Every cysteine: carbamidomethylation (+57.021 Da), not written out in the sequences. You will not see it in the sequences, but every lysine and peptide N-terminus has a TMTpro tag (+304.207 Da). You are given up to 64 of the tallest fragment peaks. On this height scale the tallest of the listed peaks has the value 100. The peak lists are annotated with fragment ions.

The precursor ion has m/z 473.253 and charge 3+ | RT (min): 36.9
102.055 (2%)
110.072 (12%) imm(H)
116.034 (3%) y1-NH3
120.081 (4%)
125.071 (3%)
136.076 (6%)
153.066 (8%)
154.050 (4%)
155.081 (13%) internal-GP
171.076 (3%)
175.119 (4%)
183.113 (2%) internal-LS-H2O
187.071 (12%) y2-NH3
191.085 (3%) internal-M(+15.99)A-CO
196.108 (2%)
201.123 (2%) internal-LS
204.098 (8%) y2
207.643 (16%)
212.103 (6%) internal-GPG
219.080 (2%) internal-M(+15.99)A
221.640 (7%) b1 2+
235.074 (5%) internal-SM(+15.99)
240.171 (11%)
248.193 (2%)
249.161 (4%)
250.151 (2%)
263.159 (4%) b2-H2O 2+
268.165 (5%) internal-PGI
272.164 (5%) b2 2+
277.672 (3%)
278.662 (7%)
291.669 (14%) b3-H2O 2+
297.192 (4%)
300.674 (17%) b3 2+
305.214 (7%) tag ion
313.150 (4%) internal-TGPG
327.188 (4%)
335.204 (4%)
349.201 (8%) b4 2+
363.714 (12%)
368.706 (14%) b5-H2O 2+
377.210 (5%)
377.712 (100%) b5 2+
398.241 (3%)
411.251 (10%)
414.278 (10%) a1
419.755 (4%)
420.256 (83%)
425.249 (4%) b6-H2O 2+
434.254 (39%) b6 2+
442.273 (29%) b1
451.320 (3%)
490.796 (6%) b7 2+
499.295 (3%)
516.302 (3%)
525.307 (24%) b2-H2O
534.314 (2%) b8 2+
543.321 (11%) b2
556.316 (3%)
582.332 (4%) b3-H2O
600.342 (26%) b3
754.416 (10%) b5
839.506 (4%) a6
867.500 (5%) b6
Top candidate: HTGPGILSM(+15.99)AN
Confidence: 65%
Could also be: HTGPGLLSM(+15.99)AN, probability 30%
Leucine and isoleucine cannot be told apart here.

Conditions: organism=Homo sapiens. Recorded for this sample: strain: PC3; fraction: 8. The proteins underwent trypsin digestion. Fragmentation by HCD; spectra measured on Q Exactive.